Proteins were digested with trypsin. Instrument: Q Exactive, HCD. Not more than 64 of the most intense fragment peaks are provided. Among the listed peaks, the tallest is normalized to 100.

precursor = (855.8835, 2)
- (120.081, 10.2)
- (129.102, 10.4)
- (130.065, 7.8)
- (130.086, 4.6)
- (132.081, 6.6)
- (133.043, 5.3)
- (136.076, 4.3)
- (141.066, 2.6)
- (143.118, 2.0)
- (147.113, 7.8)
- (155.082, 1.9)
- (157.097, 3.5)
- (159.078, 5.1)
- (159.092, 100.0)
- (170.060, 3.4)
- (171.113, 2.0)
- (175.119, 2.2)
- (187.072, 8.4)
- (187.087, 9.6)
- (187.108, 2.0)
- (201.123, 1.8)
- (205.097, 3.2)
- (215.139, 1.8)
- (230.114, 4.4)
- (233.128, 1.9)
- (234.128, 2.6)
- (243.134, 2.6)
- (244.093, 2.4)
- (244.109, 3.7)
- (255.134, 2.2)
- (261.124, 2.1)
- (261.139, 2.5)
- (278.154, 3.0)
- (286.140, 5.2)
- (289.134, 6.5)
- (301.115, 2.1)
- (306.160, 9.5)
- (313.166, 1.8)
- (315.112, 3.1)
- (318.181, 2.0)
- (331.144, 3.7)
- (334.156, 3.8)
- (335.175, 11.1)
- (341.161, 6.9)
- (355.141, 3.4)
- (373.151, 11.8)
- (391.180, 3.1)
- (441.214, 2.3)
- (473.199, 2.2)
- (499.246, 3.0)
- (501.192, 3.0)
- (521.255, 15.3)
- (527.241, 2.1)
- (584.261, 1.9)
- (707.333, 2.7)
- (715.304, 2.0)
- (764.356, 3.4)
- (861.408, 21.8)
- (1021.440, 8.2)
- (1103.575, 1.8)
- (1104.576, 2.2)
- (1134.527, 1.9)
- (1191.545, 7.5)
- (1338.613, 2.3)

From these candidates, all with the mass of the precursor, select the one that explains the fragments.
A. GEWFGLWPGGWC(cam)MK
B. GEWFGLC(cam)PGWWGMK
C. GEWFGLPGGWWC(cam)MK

The answer is B, GEWFGLC(cam)PGWWGMK. A count of matched b and y ions gives 8 for A, 13 for B and 8 for C.

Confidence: 99%
Fragment assignments: imm. F at 120.081, y1-18 at 129.102, y1-17 at 130.086, imm. C(cam) at 133.043, internal GL-28 at 143.118, y1 at 147.113, internal PG at 155.082, a2 at 159.078, imm. W at 159.092, internal GL at 171.113, b2 at 187.072, internal FG at 205.097, internal GW at 244.109, y2-17 at 261.124, y2 at 278.154, internal WF-28 at 306.160, internal C(cam)PG at 315.112, internal FGL at 318.181, internal GLC(cam) at 331.144, internal WF at 334.156, y3 at 335.175, internal PGW at 341.161, b3-18 at 355.141, b3 at 373.151, internal WFG at 391.180, internal C(cam)PGW at 501.192, y4 at 521.255, internal PGWW at 527.241, internal PGWWG at 584.261, y5 at 707.333, internal PGWWGM at 715.304, y6 at 764.356, y7 at 861.408, y8 at 1021.440, y9 at 1134.527, y10 at 1191.545, y11 at 1338.613